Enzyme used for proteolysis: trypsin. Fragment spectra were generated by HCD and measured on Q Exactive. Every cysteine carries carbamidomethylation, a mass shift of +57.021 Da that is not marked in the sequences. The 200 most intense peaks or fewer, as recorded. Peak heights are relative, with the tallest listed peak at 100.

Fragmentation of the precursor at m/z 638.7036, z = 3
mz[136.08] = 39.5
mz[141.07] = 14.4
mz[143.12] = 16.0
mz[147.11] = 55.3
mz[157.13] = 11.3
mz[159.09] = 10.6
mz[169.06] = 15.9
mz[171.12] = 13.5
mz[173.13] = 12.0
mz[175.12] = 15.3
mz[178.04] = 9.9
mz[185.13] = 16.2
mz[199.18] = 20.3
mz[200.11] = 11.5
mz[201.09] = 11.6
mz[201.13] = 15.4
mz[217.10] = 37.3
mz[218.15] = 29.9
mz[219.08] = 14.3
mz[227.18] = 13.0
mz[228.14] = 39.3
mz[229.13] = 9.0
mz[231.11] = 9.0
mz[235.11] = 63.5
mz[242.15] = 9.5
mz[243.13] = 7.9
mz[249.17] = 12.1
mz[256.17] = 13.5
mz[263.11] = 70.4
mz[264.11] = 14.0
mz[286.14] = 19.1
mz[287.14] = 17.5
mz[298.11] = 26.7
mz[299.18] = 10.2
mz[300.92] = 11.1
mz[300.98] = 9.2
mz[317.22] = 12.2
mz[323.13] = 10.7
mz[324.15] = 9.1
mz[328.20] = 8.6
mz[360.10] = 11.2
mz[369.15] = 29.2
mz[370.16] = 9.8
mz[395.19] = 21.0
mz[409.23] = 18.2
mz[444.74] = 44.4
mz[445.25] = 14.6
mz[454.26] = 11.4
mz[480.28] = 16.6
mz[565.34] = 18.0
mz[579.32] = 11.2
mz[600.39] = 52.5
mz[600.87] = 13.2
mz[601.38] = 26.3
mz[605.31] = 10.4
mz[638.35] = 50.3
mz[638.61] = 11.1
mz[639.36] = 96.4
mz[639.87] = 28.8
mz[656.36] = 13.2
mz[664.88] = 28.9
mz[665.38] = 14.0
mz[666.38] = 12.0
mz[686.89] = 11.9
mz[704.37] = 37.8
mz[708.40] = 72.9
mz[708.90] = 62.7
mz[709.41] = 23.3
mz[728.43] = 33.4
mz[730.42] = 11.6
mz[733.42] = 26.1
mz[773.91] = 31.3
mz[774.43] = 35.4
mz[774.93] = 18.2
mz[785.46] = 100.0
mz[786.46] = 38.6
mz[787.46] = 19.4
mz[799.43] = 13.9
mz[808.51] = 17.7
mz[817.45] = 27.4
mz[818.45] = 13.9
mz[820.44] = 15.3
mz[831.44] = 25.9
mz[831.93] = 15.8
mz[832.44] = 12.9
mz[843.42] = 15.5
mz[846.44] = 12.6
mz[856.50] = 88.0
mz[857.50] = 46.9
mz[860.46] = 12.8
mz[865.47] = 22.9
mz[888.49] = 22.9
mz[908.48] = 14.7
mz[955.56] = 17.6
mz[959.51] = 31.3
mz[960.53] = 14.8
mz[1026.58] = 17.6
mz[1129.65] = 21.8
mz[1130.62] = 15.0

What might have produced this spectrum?
VQIEYALAAVAGGAPSVGIK
Estimated confidence: 0.99

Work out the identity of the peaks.
| m/z | ion |
|---|---|
| 136.08 | imm Y |
| 147.11 | y1 |
| 228.14 | b2 |
| 242.15 | internal AAV |
| 299.18 | internal AVAG |
| 317.22 | y3 |
| 600.39 | y6 |
| 704.37 | b6 |
| 728.43 | y8 |
| 785.46 | y9 |
| 786.46 | y9 iso1 |
| 787.46 | y9 iso2 |
| 799.43 | b7-H2O |
| 817.45 | b7 |
| 818.45 | b7 iso1 |
| 856.50 | y10 |
| 857.50 | y10 iso1 |
| 888.49 | b8 |
| 955.56 | y11 |
| 959.51 | b9 |
| 1026.58 | y12 |
| 1129.65 | b11 |

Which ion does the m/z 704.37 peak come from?
The identity of the m/z 704.37 peak is b6: the first 6 residues (VQIEYA), charge 1+.